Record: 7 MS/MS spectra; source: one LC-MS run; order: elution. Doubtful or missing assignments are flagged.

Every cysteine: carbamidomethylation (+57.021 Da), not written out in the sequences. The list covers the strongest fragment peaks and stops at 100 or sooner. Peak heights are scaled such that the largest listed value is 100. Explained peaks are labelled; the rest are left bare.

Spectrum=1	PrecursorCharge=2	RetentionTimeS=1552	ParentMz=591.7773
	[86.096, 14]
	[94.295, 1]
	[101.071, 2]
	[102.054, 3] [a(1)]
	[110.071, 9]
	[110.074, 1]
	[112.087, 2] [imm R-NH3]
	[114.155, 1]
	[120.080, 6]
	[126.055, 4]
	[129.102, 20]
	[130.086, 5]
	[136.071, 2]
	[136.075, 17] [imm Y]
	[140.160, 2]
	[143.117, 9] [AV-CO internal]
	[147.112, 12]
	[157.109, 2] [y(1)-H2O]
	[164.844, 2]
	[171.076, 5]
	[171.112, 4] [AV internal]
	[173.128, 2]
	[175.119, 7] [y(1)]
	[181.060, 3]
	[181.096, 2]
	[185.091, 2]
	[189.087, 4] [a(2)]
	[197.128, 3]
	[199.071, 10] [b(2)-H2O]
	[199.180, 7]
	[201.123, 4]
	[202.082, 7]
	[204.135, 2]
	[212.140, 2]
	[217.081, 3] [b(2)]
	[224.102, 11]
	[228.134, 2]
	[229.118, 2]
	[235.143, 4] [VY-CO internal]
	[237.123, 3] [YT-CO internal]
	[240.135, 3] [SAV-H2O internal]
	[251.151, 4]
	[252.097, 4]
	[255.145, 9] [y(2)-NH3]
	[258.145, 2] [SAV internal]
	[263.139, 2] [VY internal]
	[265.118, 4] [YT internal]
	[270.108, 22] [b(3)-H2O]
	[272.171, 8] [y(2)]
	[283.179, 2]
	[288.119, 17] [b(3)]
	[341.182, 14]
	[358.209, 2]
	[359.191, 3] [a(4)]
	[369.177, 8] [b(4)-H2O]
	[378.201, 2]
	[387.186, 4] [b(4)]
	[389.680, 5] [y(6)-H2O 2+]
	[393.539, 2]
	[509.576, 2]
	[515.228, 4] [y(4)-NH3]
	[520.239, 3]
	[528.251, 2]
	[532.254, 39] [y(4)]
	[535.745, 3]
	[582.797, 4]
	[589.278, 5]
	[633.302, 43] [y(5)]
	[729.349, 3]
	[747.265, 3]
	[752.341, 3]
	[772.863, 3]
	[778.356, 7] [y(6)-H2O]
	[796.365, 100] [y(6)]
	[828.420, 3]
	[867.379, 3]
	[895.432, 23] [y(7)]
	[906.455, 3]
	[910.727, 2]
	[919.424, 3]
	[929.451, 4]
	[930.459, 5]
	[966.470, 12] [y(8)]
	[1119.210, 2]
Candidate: ESAVYTP[Oxidation]M[Oxidation]PR - moderate, 75%

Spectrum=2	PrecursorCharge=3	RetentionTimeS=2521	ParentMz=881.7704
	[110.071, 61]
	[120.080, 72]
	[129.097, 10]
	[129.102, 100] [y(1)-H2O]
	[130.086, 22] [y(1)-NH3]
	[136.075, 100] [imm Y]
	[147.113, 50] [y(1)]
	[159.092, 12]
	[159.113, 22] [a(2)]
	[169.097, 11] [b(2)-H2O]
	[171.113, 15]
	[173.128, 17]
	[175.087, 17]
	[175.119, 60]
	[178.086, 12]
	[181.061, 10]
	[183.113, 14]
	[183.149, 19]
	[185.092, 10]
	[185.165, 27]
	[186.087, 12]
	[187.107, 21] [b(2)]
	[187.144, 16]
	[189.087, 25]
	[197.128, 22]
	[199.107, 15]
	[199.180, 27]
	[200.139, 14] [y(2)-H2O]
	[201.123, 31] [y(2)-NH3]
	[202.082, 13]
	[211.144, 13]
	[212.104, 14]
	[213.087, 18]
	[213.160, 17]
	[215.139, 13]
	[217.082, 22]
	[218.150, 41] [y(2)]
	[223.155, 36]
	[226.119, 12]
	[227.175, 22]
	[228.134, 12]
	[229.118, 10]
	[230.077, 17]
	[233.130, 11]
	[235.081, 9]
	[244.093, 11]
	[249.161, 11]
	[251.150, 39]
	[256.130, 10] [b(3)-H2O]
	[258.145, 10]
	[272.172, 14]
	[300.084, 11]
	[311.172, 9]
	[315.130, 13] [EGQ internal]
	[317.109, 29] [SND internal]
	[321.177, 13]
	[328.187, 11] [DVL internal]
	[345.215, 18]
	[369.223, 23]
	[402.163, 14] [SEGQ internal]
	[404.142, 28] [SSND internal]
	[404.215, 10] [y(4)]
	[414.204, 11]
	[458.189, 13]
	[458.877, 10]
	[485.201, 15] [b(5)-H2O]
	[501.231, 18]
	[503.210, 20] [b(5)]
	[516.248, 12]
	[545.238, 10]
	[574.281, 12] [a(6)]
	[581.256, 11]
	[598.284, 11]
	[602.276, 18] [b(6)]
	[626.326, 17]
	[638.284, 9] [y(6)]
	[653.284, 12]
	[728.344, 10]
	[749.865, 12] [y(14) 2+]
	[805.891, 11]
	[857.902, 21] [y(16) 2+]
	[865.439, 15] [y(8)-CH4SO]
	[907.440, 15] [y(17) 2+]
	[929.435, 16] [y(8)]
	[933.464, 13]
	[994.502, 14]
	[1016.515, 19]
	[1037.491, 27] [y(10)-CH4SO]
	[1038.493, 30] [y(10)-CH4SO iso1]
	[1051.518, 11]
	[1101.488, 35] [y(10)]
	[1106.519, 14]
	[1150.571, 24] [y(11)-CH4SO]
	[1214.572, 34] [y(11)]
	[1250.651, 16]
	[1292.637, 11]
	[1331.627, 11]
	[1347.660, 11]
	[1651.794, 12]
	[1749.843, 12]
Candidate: VSSNDVLIVSEGQVIGDYKM[Oxidation]SADAK as its M+2 isotope - very strong, 99%

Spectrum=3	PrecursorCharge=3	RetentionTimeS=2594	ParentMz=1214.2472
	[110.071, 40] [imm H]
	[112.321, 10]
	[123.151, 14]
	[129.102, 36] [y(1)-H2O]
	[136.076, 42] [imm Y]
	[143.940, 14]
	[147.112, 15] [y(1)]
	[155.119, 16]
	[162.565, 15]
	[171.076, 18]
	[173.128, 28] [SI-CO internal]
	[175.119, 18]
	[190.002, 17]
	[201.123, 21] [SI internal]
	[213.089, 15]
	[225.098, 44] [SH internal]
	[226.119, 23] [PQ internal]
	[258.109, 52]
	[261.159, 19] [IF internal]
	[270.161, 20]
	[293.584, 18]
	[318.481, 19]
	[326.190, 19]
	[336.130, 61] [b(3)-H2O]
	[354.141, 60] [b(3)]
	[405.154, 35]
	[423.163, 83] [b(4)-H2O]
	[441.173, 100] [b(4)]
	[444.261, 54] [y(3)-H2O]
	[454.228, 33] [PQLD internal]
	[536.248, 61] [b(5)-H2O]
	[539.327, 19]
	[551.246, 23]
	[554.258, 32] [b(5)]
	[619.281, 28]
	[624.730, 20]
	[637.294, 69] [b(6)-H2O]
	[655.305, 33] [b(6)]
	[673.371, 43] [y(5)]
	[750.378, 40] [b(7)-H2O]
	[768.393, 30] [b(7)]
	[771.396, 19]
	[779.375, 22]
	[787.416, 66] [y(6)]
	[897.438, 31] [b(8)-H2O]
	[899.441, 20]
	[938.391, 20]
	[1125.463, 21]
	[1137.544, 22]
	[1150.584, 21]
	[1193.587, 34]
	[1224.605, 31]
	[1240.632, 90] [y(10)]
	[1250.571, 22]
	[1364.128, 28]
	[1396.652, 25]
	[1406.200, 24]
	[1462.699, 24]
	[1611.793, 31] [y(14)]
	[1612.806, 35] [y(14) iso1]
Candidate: ESHSITIFIGEDDKM[Oxidation]FYGEGKPQLDNPNW[Oxidation]LK - very weak, 35%

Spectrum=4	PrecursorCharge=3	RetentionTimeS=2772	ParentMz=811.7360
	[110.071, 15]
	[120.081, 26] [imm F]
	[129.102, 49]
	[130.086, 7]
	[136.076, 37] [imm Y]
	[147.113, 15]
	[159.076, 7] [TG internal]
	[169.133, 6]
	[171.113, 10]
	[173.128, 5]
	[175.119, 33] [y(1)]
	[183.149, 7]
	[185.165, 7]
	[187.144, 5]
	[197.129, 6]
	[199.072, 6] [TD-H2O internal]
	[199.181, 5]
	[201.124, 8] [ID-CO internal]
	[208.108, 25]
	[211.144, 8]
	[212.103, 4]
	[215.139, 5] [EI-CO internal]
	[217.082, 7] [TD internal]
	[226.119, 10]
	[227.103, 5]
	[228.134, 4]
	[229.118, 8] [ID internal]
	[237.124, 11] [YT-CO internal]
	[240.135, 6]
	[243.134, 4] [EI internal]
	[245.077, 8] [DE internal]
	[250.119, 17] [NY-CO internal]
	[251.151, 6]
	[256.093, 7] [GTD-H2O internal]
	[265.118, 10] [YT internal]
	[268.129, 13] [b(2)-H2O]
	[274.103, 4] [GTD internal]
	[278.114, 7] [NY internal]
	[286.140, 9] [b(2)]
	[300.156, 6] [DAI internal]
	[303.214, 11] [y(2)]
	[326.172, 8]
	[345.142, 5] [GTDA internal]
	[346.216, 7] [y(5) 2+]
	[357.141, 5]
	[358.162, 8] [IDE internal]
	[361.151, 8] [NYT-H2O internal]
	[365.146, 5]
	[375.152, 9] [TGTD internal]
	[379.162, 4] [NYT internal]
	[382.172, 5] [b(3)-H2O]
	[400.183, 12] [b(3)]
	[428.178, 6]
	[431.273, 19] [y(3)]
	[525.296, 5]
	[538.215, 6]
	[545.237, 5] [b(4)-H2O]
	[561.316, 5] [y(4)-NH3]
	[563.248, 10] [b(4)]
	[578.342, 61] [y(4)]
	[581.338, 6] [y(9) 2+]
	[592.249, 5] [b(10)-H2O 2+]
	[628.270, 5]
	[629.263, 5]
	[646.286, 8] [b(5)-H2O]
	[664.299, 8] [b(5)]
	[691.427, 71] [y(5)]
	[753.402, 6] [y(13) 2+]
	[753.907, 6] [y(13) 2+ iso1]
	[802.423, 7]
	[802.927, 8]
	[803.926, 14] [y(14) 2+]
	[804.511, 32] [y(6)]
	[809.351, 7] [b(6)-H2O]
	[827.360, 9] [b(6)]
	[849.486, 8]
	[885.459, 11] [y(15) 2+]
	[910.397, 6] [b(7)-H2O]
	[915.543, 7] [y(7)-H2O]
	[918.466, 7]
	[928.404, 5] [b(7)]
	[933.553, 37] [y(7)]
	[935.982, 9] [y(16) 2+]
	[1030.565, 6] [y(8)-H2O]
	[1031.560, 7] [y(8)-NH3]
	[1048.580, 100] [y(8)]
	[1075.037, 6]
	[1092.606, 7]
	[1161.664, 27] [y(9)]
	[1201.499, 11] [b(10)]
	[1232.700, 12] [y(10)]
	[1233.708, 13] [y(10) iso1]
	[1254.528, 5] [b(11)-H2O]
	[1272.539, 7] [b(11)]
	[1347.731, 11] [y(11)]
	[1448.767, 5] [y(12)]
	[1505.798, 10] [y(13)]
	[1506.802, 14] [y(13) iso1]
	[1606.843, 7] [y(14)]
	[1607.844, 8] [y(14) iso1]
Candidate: [Acetyl]-DKNYTYTGTDAIDEIIFQKR - strong, 90%

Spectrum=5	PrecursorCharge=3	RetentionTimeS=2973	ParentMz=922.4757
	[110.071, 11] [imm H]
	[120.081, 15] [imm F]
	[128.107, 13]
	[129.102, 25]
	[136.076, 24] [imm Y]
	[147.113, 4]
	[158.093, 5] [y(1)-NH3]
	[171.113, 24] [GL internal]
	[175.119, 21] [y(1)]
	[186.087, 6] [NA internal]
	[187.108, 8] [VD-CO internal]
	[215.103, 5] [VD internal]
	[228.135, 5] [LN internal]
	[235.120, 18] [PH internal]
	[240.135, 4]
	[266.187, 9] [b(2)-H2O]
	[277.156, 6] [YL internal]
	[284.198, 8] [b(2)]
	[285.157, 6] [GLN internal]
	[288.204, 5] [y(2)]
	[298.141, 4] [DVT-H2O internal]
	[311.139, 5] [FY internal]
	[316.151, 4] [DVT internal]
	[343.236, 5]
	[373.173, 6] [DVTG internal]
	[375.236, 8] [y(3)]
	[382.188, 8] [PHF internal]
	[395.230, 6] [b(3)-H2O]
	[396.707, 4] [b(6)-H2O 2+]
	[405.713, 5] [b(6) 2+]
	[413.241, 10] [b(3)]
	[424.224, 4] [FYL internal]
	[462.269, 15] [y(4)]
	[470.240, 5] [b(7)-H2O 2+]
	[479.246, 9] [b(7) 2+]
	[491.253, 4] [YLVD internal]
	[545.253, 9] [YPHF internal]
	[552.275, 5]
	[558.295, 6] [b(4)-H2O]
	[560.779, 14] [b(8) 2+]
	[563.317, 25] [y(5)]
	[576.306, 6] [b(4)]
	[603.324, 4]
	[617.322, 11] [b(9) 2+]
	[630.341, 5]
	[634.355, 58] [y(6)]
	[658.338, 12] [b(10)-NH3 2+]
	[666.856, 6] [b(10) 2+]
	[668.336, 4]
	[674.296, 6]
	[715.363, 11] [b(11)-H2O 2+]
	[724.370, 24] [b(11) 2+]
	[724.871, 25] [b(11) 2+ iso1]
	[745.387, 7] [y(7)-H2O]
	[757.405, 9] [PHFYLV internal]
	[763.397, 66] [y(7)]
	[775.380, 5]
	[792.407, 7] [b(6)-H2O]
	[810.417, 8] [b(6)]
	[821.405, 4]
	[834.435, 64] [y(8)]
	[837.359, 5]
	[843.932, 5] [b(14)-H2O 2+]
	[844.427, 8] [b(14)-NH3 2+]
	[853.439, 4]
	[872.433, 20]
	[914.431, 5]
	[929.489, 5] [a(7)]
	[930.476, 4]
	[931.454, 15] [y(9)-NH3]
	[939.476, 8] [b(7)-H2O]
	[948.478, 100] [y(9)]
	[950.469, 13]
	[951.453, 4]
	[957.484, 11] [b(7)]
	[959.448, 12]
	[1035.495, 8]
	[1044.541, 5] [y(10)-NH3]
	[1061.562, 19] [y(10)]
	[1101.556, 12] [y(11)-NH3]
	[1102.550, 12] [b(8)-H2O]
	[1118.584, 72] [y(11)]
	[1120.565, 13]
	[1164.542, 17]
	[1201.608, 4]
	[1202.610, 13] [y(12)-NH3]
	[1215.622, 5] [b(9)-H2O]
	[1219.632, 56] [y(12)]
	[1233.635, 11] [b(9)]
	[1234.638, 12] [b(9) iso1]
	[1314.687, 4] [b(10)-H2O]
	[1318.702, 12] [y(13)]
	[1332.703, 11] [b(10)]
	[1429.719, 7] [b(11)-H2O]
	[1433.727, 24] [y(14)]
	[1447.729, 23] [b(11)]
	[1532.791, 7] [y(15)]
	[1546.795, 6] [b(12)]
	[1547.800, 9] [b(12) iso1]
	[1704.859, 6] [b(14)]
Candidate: LK[Acetyl]EYPHFYLVDVTGLNAEATSSLR - moderate, 75% / [Acetyl]-LKEYPHFYLVDVTGLNAEATSSLR - very weak, 15%
The site of the modification is ambiguous.

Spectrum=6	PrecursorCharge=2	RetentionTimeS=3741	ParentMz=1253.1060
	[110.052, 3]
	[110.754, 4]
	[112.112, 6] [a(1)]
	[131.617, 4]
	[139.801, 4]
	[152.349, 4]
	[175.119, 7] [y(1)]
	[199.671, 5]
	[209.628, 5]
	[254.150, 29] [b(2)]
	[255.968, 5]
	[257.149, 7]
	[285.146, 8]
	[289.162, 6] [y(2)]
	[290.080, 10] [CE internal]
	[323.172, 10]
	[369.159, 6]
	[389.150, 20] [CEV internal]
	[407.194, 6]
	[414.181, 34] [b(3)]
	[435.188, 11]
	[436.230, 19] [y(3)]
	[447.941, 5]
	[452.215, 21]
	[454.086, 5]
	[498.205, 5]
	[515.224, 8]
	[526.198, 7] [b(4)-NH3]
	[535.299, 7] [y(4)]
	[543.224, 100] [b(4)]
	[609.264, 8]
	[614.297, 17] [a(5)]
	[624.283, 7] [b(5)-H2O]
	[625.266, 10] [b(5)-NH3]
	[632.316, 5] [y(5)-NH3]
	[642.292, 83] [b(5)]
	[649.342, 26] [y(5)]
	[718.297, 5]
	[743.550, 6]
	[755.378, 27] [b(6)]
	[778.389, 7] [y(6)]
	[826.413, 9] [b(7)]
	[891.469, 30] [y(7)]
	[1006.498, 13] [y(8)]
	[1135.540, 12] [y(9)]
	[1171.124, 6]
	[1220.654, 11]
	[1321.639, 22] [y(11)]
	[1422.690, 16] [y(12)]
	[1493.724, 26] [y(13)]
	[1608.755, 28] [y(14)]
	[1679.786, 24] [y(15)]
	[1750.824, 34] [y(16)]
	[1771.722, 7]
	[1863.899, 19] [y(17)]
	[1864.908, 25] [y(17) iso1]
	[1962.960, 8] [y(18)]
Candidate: [Delta:H(2)C(2)]-LNCEVIAADATSVEDLENVFNR - strong, 90%

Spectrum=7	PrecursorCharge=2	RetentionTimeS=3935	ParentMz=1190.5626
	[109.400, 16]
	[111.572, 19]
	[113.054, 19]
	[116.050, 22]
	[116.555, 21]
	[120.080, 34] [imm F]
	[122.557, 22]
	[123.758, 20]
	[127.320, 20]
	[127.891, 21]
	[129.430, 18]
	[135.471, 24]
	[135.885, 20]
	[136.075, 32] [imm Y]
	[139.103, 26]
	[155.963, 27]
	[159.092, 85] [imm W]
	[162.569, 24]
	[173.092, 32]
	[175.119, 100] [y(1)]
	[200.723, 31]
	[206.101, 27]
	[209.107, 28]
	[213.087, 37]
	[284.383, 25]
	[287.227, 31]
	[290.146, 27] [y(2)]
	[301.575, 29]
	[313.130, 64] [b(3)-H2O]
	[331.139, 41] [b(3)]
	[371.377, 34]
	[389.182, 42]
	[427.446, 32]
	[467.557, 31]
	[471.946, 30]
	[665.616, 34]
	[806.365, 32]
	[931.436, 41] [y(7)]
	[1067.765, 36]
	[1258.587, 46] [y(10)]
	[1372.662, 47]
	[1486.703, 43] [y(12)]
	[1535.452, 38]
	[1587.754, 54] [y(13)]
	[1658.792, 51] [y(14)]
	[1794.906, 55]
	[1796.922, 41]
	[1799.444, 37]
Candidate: GSWIEFATDINNVMYAYIDR as its M+2 isotope - strong, 90%

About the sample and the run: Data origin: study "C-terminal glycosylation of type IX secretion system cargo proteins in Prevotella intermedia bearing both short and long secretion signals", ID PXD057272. organism=Prevotella intermedia ATCC 25611 = DSM 20706. Experimental condition: strain: ATCC 25611; medium: brain-heart infusion and tryptic soy broth with hemin, vitamin K and cysteine; time: 24 h growth. Digestion of the proteins employed trypsin. These spectra were measured on Orbitrap Fusion Lumos.